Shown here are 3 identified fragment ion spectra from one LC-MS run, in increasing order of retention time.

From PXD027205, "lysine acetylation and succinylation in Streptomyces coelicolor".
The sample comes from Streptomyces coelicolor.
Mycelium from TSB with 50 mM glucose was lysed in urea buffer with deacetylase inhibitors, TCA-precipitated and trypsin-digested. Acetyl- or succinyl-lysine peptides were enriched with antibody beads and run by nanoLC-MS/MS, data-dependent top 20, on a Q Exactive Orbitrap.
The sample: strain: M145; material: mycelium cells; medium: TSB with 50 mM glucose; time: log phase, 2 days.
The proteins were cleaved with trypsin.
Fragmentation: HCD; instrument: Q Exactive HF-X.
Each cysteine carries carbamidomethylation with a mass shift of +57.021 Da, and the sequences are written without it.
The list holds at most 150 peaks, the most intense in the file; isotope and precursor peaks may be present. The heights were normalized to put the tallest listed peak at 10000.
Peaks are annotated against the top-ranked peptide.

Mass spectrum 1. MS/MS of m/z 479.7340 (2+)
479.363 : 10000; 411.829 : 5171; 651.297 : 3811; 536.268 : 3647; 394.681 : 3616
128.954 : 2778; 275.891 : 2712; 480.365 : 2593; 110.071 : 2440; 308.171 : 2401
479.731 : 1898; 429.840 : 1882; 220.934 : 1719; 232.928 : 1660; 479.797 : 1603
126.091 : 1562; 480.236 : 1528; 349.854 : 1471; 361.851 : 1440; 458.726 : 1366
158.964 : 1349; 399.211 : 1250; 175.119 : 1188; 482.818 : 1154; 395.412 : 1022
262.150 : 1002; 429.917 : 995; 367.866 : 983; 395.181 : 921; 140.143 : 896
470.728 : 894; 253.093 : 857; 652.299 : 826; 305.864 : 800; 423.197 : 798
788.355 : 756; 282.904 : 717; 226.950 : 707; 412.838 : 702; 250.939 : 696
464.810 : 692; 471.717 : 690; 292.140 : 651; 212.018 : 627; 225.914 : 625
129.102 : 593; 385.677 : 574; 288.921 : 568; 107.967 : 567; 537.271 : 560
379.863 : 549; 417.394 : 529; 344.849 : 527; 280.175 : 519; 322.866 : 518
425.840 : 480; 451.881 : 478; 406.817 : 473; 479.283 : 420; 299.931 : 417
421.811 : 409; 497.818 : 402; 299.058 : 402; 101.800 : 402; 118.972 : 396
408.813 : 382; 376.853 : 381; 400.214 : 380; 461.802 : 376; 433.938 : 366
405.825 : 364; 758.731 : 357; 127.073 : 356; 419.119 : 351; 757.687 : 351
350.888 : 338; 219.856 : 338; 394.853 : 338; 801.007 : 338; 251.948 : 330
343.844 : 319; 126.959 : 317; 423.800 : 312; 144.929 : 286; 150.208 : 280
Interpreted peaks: 175.119 -> y1+ +R | 262.150 -> y2+ +S | 399.211 -> y3+ +H | 536.268 -> y4+ +H | 651.297 -> y5+ +D | 788.355 -> y6+ +H | 394.681 -> y6++ | 308.171 -> b2+ +K[+42.0106]H | 423.197 -> b3+ +D | 385.677 -> y6-H2O++ | 280.175 -> a2+ | 470.728 -> precursor-H2O++ | 479.731 -> precursor++ | 110.071 -> Imm-H | 126.091 -> Imm-K(ac)-NH3 | 395.181 -> y6++ 13C | 400.214 -> y3+ 13C | 480.236 -> precursor++ 13C | 537.271 -> y4+ 13C | 652.299 -> y5+ 13C
Candidates, best first:
* K[+42.0106]HDHHSR - 99%
Mass error: +0.6 ppm
Taxon: Streptomyces coelicolor
Order taken from the database: none

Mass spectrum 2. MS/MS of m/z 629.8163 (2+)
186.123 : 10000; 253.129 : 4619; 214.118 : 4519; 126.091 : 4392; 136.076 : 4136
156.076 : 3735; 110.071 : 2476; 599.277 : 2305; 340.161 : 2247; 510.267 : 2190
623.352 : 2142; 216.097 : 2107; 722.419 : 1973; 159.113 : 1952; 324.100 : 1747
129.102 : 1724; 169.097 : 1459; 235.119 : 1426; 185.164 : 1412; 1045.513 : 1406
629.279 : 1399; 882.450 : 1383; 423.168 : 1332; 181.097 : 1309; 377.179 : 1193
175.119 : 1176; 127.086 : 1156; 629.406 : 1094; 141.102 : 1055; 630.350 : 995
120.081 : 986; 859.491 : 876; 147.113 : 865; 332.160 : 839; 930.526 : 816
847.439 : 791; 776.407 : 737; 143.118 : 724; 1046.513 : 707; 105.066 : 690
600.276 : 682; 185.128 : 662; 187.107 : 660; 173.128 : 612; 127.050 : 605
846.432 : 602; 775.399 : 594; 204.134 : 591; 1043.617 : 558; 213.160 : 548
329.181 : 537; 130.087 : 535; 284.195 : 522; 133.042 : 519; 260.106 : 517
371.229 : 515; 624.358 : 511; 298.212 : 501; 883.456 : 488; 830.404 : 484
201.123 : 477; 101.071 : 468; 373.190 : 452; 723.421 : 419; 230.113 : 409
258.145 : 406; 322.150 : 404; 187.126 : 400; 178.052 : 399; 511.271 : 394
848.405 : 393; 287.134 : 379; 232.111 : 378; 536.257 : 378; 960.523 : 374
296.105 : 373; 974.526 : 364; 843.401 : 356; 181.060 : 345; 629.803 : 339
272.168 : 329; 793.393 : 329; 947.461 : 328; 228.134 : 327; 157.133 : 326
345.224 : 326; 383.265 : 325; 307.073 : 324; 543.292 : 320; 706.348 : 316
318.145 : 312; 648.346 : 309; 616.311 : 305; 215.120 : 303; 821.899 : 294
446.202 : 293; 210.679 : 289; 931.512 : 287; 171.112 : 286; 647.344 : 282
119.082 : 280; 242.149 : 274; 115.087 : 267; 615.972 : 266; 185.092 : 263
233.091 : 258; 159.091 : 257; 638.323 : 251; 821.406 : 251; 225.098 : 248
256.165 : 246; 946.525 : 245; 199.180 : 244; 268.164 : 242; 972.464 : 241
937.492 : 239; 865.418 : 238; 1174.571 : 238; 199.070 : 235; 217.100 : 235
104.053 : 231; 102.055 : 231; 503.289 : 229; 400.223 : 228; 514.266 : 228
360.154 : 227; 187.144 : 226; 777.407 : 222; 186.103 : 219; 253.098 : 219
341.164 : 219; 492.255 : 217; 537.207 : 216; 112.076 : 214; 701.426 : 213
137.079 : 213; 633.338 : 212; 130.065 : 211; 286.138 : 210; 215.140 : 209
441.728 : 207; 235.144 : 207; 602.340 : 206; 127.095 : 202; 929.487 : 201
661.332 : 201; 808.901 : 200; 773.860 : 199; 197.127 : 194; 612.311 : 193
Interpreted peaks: 156.076 -> y1+ +H | 253.129 -> y2+ +P | 340.161 -> y3+ +S | 510.267 -> y4+ +K[+42.0106] | 623.352 -> y5+ +I | 722.419 -> y6+ +V | 882.450 -> y7+ +C | 441.728 -> y7++ | 1045.513 -> y8+ +Y | 214.118 -> b2+ +NV | 377.179 -> b3+ +Y | 537.207 -> b4+ +C | 235.119 -> y2-H2O+ | 322.150 -> y3-H2O+ | 492.255 -> y4-H2O+ | 865.418 -> y7-NH3+ | 360.154 -> b3-NH3+ | 186.123 -> a2+ | 185.092 -> int(SP) | 185.164 -> int(VI-CO) | 213.160 -> int(VI) | 232.111 -> int(CV-CO) | 258.145 -> int(K[+42.0106]S) | 260.106 -> int(CV) | 284.195 -> int(IK[+42.0106]) | 296.105 -> int(YC-CO) | 324.100 -> int(YC) | 371.229 -> int(IK[+42.0106]S) | 373.190 -> int(CVI) | 383.265 -> int(VIK[+42.0106]) | 423.168 -> int(VYC) | 536.257 -> int(YCVI) | 543.292 -> int(CVIK[+42.0106]) | 110.071 -> Imm-H | 126.091 -> Imm-K(ac)-NH3 | 133.042 -> Imm-C(cam) | 136.076 -> Imm-Y | 143.118 -> Imm-K(ac) | 127.095 -> Imm-K(ac)-NH3 13C | 137.079 -> Imm-Y 13C | 187.126 -> a2+ 13C | 215.120 -> b2+ 13C | 341.164 -> y3+ 13C | 511.271 -> y4+ 13C | 624.358 -> y5+ 13C | 723.421 -> y6+ 13C | 883.456 -> y7+ 13C | 1046.513 -> y8+ 13C
Candidates, best first:
* NVYCVIK[+42.0106]SPH - 99%
Mass error: +0.4 ppm
Taxon: Streptomyces coelicolor
Order taken from the database: N1-V2

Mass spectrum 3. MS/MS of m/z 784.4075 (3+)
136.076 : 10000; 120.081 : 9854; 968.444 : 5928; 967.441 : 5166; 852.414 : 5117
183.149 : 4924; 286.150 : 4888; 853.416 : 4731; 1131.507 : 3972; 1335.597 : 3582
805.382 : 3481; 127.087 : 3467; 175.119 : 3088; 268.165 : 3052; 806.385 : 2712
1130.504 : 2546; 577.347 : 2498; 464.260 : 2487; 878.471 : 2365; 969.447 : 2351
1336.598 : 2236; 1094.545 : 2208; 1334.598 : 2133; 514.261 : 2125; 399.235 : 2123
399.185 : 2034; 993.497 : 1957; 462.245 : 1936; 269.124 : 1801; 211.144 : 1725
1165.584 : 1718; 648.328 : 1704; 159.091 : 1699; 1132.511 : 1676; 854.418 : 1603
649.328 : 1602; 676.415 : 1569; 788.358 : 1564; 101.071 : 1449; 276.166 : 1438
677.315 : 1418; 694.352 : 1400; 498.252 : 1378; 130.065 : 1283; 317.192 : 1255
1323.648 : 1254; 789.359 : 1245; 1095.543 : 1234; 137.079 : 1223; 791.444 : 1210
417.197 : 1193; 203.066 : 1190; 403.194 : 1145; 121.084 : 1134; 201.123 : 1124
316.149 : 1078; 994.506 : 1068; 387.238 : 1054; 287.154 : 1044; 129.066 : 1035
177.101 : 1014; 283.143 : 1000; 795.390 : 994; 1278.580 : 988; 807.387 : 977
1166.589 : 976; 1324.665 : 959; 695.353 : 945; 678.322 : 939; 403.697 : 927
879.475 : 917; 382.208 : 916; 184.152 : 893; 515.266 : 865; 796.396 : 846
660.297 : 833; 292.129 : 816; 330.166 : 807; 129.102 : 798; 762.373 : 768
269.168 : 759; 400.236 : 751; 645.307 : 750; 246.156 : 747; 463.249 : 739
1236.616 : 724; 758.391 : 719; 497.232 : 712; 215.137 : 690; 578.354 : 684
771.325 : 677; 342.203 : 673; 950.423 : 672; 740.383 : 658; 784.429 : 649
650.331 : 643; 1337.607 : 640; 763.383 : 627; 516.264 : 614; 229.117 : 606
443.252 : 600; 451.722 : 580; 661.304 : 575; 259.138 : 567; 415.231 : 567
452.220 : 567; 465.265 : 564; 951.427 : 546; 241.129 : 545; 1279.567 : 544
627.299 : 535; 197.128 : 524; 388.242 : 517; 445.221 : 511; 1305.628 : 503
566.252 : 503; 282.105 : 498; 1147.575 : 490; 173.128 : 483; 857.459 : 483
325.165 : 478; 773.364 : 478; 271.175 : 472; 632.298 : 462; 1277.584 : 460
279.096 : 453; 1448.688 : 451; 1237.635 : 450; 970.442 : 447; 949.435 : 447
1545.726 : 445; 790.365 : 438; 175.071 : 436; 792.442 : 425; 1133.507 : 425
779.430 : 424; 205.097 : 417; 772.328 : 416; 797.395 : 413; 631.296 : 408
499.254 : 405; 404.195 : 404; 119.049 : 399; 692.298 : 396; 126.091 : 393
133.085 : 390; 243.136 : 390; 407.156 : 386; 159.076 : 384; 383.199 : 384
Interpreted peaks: 175.119 -> y1+ +R | 246.156 -> y2+ +A | 317.192 -> y3+ +A | 464.260 -> y4+ +F | 577.347 -> y5+ +L | 676.415 -> y6+ +V | 791.444 -> y7+ +D | 878.471 -> y8+ +S | 993.497 -> y9+ +D | 1094.545 -> y10+ +T | 1165.584 -> y11+ +A | 1236.616 -> y12+ +A | 1323.648 -> y13+ +S | 203.066 -> b2+ +SD | 316.149 -> b3+ +I | 417.197 -> b4+ +T | 645.307 -> b6+ +VE | 758.391 -> b7+ +L | 857.459 -> b8+ +V | 1147.575 -> y11-H2O+ | 399.185 -> b4-H2O+ | 498.252 -> b5-H2O+ | 627.299 -> b6-H2O+ | 740.383 -> b7-H2O+ | 175.071 -> a2+ | 330.166 -> int(DIT) | 342.203 -> int(VEL) | 443.252 -> int(ITVE) | 120.081 -> Imm-F | 126.091 -> Imm-K(ac)-NH3 | 121.084 -> Imm-F 13C | 465.265 -> y4+ 13C | 499.254 -> b5-H2O+ 13C | 578.354 -> y5+ 13C | 792.442 -> y7+ 13C | 879.475 -> y8+ 13C | 994.506 -> y9+ 13C | 1095.543 -> y10+ 13C | 1166.589 -> y11+ 13C
Candidates, best first:
* SDITVELVK[+42.0106]SAATDSDVLFAAR via the M+1 peak - 99%
Taxon: Streptomyces coelicolor
Order taken from the database: S1-D2, V5-E6